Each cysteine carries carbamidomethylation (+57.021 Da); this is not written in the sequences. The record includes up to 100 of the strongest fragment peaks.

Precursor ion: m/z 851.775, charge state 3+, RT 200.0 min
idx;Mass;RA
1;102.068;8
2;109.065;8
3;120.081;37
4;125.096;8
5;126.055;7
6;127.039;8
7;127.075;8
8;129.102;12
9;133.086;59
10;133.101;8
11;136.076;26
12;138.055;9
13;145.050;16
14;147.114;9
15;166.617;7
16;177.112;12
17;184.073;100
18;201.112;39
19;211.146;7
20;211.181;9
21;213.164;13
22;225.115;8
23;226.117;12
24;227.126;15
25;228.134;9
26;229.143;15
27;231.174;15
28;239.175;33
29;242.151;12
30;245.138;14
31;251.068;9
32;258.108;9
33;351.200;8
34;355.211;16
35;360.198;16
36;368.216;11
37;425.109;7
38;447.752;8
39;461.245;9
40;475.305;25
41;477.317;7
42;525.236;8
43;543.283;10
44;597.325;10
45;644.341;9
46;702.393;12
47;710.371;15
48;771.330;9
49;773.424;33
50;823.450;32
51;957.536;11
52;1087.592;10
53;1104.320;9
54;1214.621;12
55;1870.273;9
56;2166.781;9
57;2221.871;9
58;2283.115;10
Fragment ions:
mz,ion
360.198,y3 +GQR
461.245,y4 +T
702.393,y6 +QI
773.424,y7 +A
957.536,y9 +AL
1214.621,y23 2+
239.175,b2 +[+26.0157]-VL
368.216,b3 +E
710.371,b6 +LDN
823.450,b7 +I
211.181,a2
Top candidate: [+26.0157]-VLELDNIADGSSVQEALAQITGQR
Reliability: low

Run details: The sample under study is from Chlorella vulgaris. The sample: material: whole cells; treatment: spark discharge; extract: pellet; time: directly processed. The digesting enzyme was trypsin. How were the spectra acquired? On Q Exactive, using HCD.